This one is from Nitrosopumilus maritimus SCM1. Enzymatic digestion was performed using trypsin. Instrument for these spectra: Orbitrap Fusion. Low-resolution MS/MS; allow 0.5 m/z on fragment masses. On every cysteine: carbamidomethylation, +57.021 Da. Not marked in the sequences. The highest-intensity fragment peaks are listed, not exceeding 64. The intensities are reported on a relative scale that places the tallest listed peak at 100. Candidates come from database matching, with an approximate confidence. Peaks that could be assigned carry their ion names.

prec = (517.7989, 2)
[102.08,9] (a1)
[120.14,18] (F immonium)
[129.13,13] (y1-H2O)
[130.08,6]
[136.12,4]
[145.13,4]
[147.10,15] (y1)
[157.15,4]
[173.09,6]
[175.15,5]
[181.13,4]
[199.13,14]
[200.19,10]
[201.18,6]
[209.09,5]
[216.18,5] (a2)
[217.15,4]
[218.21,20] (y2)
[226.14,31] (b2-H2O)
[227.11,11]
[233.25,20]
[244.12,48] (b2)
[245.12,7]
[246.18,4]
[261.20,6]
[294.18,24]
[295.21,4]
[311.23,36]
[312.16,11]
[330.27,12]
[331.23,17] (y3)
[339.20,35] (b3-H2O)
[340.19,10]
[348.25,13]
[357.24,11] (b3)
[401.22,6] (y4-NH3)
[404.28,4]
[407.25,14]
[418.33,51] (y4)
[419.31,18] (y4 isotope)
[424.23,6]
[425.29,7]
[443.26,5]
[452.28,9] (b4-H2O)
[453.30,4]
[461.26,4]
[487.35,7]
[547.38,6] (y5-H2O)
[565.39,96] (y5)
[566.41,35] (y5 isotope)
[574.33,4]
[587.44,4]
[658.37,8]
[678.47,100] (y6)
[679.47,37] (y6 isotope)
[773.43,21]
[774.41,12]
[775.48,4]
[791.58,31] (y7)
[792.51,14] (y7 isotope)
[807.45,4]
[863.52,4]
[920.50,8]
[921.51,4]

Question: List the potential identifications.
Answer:
1) ENILFSLAK | 0.99

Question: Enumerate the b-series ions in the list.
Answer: b2 and b3.

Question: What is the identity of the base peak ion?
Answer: m/z 678.47 = y6; the last 6 residues (LFSLAK), charge 1+.